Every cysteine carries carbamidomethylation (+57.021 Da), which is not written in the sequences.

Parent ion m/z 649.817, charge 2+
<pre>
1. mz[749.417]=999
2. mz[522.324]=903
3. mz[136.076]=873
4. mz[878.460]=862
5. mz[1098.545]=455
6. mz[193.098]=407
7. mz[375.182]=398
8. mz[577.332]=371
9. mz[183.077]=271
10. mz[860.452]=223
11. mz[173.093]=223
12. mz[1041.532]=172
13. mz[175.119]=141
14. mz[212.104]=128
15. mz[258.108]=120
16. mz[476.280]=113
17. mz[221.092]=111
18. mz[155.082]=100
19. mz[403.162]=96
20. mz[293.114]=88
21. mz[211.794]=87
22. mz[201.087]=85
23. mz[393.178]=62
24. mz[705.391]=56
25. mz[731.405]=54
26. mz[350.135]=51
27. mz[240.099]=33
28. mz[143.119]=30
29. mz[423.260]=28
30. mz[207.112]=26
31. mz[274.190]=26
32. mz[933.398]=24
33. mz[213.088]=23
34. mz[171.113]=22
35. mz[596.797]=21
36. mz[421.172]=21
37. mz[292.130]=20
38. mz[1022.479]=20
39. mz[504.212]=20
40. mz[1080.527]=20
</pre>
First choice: EAGYETATTTVR
ID confidence: 99%
Elemental formula: C54H87N15O22; Monoisotopic mass: 1297.6150 Da; Bonds covered: 8 of 11; From protein: Chitooligosaccharide deacetylase (BruAb1_0346, Q57F38); Location: 189-200; Species: Brucella abortus; Residues whose order the peaks leave open: E1-A2, T6-A7
Ions assigned: 136.076: immonium Y | 173.093: a(2) | 175.119: y(1) | 183.077: b(2)-H2O | 193.098: int(GY-CO) | 201.087: b(2) | 221.092: int(GY) | 240.099: b(3)-H2O | 258.108: b(3) | 274.190: y(2) | 292.130: int(AGY) | 293.114: int(YE) | 350.135: int(GYE) | 393.178: a(4) | 403.162: b(4)-H2O | 421.172: b(4) | 476.280: y(4) | 577.332: y(5) | 731.405: y(7)-H2O | 749.417: y(7) | 860.452: y(8)-H2O | 878.460: y(8) | 1041.532: y(9) | 1080.527: y(10)-H2O | 1098.545: y(10)

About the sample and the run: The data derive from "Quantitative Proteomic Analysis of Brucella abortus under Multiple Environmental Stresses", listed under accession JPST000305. The sample analysed here came from Brucella abortus. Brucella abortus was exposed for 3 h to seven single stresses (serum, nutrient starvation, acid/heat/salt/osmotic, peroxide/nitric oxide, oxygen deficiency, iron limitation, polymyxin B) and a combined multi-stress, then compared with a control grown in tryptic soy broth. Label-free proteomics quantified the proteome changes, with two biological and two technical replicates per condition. Recorded for this sample: strain: 104-M; material: cells. The sample was digested using trypsin. Tandem mass spectra were obtained on Q Exactive.